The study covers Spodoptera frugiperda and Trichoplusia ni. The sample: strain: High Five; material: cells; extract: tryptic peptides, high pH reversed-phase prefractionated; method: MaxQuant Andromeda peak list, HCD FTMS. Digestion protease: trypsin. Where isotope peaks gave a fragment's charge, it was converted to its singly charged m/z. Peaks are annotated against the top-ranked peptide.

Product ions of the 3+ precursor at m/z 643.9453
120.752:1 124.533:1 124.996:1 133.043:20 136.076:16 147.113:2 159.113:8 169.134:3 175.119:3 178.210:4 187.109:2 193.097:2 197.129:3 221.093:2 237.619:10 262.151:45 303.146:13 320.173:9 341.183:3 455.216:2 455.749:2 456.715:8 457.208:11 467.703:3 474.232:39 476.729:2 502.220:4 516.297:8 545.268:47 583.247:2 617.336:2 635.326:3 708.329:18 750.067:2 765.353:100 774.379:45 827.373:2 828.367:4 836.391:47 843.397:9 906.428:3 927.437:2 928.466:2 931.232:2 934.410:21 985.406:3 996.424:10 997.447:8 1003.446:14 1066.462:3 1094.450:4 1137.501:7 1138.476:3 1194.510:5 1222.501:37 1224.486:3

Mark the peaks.
y1 175.119, y2 262.151, y4 474.232, y4 2+ 237.619, y5 545.268, y6 708.329, y7 765.353, y8 836.391, y9 996.424, b2 320.173, b4 516.297, b6 774.379, b7 934.410, b8 1094.450, b9 2+ 583.247, b10 1222.501, y4-NH3 457.208, b2-NH3 303.146, a10 1194.510, int PV-CO 169.134, int GY-CO 193.097, int PV 197.129, int GY 221.093, int PVEE 455.216, Imm-C(cam) 133.043, Imm-Y 136.076

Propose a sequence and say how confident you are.
YRPVEEC(+57.02)C(+57.02)AGYAPDSR
Conf.: high

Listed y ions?
y1, y2, y4, y5, y6, y7, y8 and y9.

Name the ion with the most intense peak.
Ion y7 is the peak at m/z 765.353: the last 7 residues (GYAPDSR), charge 1+.